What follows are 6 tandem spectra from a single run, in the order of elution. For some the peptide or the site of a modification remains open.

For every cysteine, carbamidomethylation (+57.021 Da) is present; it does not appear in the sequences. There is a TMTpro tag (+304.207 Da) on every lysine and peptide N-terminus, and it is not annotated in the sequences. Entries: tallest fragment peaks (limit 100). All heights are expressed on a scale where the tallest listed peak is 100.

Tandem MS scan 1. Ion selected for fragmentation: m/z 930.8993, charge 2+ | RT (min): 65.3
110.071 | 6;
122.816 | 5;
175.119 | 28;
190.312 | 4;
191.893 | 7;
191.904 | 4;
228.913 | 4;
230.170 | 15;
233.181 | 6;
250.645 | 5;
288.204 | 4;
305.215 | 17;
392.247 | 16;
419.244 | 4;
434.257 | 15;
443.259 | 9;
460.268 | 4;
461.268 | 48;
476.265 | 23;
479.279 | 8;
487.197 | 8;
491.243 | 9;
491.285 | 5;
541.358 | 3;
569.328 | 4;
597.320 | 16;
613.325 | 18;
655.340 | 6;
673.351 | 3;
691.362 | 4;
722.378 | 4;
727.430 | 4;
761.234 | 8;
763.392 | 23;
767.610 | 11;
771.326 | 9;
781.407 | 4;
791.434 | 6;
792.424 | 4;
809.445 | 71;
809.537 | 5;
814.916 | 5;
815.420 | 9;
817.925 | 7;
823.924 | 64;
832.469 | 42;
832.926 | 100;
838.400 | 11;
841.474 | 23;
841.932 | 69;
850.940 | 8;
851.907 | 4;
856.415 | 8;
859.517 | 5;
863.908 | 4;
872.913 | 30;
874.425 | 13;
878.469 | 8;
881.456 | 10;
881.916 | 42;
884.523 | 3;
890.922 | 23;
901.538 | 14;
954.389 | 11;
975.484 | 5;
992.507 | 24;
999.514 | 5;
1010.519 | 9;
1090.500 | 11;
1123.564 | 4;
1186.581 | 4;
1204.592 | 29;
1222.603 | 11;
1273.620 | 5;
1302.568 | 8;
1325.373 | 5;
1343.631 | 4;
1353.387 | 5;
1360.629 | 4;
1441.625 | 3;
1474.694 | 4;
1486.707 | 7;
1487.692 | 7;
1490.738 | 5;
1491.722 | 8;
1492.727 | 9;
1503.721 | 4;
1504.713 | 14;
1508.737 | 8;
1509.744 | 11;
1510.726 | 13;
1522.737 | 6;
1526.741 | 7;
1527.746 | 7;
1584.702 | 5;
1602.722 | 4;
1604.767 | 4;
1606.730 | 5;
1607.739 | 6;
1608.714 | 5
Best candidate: SS(+79.97)PDNS(+79.97)PVHGMLR (confidence 90%)
Explained intensity: 30%
From protein: Calcium-activated potassium channel subunit alpha-1 (Kcnma1, Q08460)
Order taken from the database: P3-D4, N5-S6, P7-V8
Fragment ions: 175.12 is y1 | 288.20 is y2 | 419.24 is y3 | 476.27 is y4 | 613.33 is y5 | 809.45 is y7 | 1302.57 is y11 | 392.25 is b1 | 771.33 is b4 | 792.42 is y7-NH3 | 878.47 is y8-H3PO4 | 992.51 is y9-H3PO4 | 1204.59 is y11-H3PO4 | 461.27 is b2-H3PO4 | 673.35 is b4-H3PO4 | 954.39 is b6-H3PO4 | 881.92 is precursor-H3PO4++ | 110.07 is imm H | 305.22 is whole tag

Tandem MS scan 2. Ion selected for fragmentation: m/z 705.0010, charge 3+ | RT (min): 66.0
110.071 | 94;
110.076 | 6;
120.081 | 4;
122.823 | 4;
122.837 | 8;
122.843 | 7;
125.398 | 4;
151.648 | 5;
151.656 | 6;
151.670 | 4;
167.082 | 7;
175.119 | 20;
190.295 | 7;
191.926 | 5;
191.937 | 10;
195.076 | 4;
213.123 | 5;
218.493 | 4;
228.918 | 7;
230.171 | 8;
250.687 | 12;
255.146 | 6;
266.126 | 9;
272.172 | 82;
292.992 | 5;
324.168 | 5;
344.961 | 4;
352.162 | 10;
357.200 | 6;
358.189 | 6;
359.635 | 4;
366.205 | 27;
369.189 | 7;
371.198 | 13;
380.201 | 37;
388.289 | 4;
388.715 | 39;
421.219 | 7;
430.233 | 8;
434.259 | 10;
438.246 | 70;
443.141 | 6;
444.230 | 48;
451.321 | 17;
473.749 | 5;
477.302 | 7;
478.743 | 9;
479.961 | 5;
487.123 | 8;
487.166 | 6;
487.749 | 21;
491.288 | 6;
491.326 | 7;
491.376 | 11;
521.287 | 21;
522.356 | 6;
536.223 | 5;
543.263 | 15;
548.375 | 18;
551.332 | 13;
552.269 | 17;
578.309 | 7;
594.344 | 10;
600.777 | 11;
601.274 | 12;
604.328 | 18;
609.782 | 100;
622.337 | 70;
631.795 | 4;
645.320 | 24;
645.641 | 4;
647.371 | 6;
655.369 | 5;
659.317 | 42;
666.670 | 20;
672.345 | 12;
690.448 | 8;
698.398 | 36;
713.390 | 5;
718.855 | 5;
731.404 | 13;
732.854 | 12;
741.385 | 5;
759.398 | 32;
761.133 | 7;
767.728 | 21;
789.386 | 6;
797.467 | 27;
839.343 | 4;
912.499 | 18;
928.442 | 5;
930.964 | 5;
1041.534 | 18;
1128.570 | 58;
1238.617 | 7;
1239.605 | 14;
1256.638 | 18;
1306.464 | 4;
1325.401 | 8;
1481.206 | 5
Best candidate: ESTHQSEDVFLPS(+79.97)PR (confidence 99%)
Explained intensity: 66%
From protein: Rho GTPase-activating protein 5 (Arhgap5, P97393)
Order taken from the database: P12-S13
Fragment ions: 175.12 is y1 | 272.17 is y2 | 536.22 is y4 | 434.26 is b1 | 521.29 is b2 | 622.34 is b3 | 759.40 is b4 | 380.20 is b4++ | 444.23 is b5++ | 487.75 is b6++ | 552.27 is b7++ | 609.78 is b8++ | 659.32 is b9++ | 732.85 is b10++ | 789.39 is b11++ | 255.15 is y2-NH3 | 438.25 is y4-H3PO4 | 551.33 is y5-H3PO4 | 698.40 is y6-H3PO4 | 797.47 is y7-H3PO4 | 912.50 is y8-H3PO4 | 1041.53 is y9-H3PO4 | 1128.57 is y10-H3PO4 | 1256.64 is y11-H3PO4 | 604.33 is b3-H2O | 741.39 is b4-H2O | 371.20 is b4-H2O++ | 478.74 is b6-H2O++ | 543.26 is b7-H2O++ | 600.78 is b8-H2O++ | 601.27 is b8-NH3++ | 594.34 is a3 | 731.40 is a4 | 672.35 is precursor-H3PO4+++ | 266.13 is internal HQ | 110.07 is imm H | 120.08 is imm F

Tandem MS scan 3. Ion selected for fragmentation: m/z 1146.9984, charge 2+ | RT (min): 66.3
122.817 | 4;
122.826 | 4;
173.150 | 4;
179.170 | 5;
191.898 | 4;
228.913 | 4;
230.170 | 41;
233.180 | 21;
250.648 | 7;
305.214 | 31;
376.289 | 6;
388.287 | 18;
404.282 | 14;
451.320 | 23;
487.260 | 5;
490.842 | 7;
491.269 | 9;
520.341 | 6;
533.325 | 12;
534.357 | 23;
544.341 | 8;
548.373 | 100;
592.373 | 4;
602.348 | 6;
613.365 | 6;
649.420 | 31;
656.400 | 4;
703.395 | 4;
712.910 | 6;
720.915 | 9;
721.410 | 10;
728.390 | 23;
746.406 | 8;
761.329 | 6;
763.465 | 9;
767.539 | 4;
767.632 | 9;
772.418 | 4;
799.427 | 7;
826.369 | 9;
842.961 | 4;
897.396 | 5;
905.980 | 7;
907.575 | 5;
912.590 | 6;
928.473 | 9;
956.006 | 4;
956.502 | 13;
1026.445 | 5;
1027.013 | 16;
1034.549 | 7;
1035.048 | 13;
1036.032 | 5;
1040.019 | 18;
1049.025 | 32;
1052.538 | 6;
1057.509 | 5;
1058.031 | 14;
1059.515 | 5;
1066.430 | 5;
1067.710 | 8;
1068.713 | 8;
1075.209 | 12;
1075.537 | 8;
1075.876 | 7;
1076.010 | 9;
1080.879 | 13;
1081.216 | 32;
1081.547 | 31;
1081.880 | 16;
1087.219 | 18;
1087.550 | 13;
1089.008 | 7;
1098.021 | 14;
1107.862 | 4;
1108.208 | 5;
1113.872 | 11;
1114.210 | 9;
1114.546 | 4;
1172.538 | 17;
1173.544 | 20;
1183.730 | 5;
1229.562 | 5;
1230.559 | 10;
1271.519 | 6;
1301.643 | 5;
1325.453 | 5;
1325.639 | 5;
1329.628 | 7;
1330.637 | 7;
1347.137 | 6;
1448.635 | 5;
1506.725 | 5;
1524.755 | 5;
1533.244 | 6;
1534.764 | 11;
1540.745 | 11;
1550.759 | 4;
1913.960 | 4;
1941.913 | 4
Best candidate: VES(+79.97)TS(+79.97)GSECENPTK (confidence 60%); alternatively VEST(+79.97)S(+79.97)GSECENPTK (confidence 10%); alternatively VESTS(+79.97)GS(+79.97)ECENPTK (confidence 10%)
From protein: G-protein coupled receptor-associated sorting protein 1 (Gprasp1, Q5U4C1)
Fragment ions (top candidate): 451.32 is y1 | 649.42 is y3 | 763.47 is y4 | 1052.54 is y6 | 1325.64 is y9 | 404.28 is b1 | 533.33 is b2 | 534.36 is y2-H2O | 602.35 is b3-H3PO4 | 703.40 is b4-H3PO4 | 376.29 is a1 | 1098.02 is precursor-H3PO4++ | 305.21 is whole tag

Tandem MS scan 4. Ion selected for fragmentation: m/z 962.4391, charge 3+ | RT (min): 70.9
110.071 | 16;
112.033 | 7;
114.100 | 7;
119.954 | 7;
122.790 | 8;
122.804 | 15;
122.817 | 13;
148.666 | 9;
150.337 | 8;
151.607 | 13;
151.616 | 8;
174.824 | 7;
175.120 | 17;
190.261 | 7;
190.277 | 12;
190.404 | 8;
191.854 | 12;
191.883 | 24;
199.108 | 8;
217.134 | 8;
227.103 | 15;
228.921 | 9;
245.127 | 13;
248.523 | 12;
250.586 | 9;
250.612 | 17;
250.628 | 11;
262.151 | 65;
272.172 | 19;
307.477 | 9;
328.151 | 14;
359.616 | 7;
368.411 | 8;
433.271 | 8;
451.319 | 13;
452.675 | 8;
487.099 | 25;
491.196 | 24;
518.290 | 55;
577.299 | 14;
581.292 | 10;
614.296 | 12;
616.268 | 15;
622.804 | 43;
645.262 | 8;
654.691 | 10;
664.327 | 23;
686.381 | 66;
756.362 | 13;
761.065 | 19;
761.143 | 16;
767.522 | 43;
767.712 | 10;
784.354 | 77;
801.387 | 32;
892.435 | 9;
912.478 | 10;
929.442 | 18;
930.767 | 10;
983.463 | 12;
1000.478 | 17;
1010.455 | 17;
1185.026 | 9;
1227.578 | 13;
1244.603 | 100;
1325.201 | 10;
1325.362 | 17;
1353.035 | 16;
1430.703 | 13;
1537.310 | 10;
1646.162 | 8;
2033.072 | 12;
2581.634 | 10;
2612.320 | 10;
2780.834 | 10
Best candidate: SGS(+79.97)PAPETTNESVPFAQHSSLDSR (confidence 80%); alternatively S(+79.97)GSPAPETTNESVPFAQHSSLDSR (confidence 10%)
From protein: Histone-lysine N-methyltransferase SETD1A (Setd1a, E9PYH6)
Fragment ions (top candidate): 175.12 is y1 | 262.15 is y2 | 577.30 is y5 | 664.33 is y6 | 801.39 is y7 | 929.44 is y8 | 1000.48 is y9 | 1244.60 is y11 | 622.80 is y11++ | 1430.70 is y13 | 616.27 is b3 | 784.35 is b5 | 1010.46 is b7 | 245.13 is y2-NH3 | 983.46 is y9-NH3 | 1227.58 is y11-NH3 | 614.30 is y11-NH3++ | 518.29 is b3-H3PO4 | 686.38 is b5-H3PO4 | 912.48 is b7-H3PO4 | 756.36 is a5 | 199.11 is internal PE-CO | 227.10 is internal PE | 328.15 is internal PET | 110.07 is imm H

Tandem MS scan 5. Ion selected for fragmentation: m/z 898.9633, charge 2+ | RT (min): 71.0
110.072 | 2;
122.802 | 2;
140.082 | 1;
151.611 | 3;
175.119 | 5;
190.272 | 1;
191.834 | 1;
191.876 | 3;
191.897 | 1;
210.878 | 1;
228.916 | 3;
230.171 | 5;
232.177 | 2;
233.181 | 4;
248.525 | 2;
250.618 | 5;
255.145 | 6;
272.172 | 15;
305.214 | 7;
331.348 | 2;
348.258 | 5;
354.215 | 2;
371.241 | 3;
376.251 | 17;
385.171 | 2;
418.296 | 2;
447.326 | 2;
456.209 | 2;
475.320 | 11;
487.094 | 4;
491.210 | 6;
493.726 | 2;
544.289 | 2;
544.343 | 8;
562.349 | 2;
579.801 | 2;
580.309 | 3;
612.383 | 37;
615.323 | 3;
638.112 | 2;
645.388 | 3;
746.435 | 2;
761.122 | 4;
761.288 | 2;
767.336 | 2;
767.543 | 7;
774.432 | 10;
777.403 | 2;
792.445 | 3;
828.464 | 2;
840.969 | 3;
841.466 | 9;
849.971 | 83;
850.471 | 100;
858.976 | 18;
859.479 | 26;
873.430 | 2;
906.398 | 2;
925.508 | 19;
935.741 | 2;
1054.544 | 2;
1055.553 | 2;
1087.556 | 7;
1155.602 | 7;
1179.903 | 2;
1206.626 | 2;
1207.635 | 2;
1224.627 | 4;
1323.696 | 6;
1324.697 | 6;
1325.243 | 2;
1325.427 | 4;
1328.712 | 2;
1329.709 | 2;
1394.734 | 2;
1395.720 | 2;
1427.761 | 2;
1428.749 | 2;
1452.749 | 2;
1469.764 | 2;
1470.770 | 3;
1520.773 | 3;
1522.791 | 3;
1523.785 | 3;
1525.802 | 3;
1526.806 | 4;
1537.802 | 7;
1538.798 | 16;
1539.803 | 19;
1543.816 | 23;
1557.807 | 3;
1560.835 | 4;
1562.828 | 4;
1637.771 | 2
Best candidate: AVS(+79.97)TEPTDAAVVPR (confidence 90%); alternatively AVST(+79.97)EPTDAAVVPR (confidence 10%)
Explained intensity: 59%
From protein: SPARC-like protein 1 (Sparcl1, P70663)
Order taken from the database: T7-D8, A9-V11
Fragment ions (top candidate): 175.12 is y1 | 272.17 is y2 | 371.24 is y3 | 612.38 is y6 | 828.46 is y8 | 925.51 is y9 | 1054.54 is y10 | 1155.60 is y11 | 376.25 is b1 | 475.32 is b2 | 255.15 is y2-NH3 | 354.22 is y3-NH3 | 1224.63 is y12-H3PO4 | 1323.70 is y13-H3PO4 | 544.34 is b3-H3PO4 | 645.39 is b4-H3PO4 | 774.43 is b5-H3PO4 | 1087.56 is b8-H3PO4 | 1328.71 is b11-H3PO4 | 1427.76 is b12-H3PO4 | 348.26 is a1 | 447.33 is a2 | 849.97 is precursor-H3PO4++ | 385.17 is internal PTDA | 456.21 is internal PTDAA | 305.21 is whole tag | 850.47 is precursor-H3PO4++ isotope | 1055.55 is y10 isotope | 1324.70 is y13-H3PO4 isotope | 1329.71 is b11-H3PO4 isotope

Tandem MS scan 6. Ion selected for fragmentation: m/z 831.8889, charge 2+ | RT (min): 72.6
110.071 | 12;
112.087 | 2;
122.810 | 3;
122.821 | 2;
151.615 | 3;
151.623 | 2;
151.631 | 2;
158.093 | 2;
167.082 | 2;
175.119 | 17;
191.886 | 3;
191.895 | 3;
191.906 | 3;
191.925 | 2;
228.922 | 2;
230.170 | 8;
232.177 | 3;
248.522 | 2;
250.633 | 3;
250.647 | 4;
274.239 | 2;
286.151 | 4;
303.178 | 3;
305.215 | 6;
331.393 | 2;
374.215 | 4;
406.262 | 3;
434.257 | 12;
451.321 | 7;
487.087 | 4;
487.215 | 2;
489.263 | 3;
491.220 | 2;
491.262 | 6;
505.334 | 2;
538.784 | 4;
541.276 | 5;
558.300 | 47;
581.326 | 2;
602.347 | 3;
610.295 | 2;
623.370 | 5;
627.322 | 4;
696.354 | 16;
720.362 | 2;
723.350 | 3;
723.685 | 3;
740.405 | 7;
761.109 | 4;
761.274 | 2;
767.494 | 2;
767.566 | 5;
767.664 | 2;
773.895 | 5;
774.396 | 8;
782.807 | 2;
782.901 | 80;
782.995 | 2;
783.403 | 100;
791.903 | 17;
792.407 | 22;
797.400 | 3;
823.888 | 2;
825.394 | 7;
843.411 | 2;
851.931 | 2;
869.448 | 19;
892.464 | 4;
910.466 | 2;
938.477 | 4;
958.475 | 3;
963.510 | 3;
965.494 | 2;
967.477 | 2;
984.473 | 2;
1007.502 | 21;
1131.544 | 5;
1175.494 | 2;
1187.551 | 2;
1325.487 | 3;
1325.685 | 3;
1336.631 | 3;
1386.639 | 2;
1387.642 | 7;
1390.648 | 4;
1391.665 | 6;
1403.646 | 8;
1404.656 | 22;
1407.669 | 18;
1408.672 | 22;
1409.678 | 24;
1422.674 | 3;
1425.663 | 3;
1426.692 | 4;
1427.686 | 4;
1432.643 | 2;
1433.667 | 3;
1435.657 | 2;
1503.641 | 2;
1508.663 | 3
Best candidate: EFDELS(+79.97)PSAQR (confidence 99%)
Explained intensity: 51%
From protein: Sarcoplasmic/endoplasmic reticulum calcium ATPase 2 (Atp2a2, O55143)
Order taken from the database: P7-S8
Fragment ions: 175.12 is y1 | 303.18 is y2 | 374.22 is y3 | 558.30 is y5 | 434.26 is b1 | 581.33 is b2 | 696.35 is b3 | 825.39 is b4 | 938.48 is b5 | 158.09 is y1-NH3 | 286.15 is y2-NH3 | 541.28 is y5-NH3 | 627.32 is y6-H3PO4 | 740.41 is y7-H3PO4 | 869.45 is y8-H3PO4 | 984.47 is y9-H3PO4 | 1131.54 is y10-H3PO4 | 1007.50 is b6-H3PO4 | 406.26 is a1 | 797.40 is a4 | 782.90 is precursor-H3PO4++ | 112.09 is imm R-NH3 | 305.22 is whole tag | 783.40 is precursor-H3PO4++ isotope

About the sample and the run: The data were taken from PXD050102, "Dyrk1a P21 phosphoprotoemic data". Sample from Mus musculus. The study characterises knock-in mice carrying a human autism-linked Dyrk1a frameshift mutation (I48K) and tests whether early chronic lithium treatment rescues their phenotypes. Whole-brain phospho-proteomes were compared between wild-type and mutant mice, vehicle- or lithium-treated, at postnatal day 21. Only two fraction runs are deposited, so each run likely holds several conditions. The sample: material: whole brain; time: postnatal day 21; extract: phosphopeptide immunoaffinity enrichment. The protein sample was treated with trypsin for digestion. Mass spectrometer Orbitrap Fusion, fragmentation HCD.